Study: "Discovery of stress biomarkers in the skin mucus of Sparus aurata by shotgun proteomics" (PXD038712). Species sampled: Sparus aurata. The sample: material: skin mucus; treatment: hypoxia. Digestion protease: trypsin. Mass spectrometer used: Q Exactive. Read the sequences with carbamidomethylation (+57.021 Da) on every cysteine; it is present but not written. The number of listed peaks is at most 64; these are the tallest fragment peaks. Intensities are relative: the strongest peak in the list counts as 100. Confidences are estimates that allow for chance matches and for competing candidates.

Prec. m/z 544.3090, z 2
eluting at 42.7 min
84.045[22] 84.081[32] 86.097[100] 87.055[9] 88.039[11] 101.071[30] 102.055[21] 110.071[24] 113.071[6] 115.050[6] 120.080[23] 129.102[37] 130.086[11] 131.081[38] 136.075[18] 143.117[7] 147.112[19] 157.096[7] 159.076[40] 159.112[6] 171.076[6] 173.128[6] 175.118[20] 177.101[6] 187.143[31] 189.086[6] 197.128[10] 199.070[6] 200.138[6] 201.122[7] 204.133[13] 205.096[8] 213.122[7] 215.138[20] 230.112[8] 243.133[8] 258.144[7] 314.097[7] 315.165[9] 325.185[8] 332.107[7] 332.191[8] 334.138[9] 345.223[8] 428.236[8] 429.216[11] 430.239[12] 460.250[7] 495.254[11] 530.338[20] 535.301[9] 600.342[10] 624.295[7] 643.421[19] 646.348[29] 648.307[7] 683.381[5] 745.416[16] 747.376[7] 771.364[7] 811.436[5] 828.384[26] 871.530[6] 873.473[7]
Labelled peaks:
| m/z | ion |
|---|---|
| 84.045 | immonium Q-17 |
| 86.097 | immonium L/I |
| 88.039 | immonium D |
| 101.071 | immonium Q |
| 175.118 | y1 |
| 187.143 | a2 |
| 197.128 | b2-18 |
| 215.138 | b2 |
| 315.165 | y6-17^2+ |
| 325.185 | b3-18 |
| 345.223 | y3 |
| 428.236 | y8-18^2+ |
| 460.250 | y4 |
| 535.301 | precursor-18^2+ |
| 646.348 | y6 |
| 745.416 | y7 |
| 873.473 | y8 |
Candidate: ITQVSVDAVR
Reliability: 0.99
Molecular formula: C46H82N14O16; Theoretical neutral mass: 1086.6033 Da; Mass error: +0.1 ppm; Intensity explained: 37%; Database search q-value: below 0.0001; Protein's organism: Sparus aurata
Probable co-eluting peptide: SAVGFEYQGK (2+, m/z 543.27): y1 147.112, b2 159.076, y2 204.133, b3 258.144, y3 332.191, y4 495.254, y5 624.295, y6 771.364, y7 828.384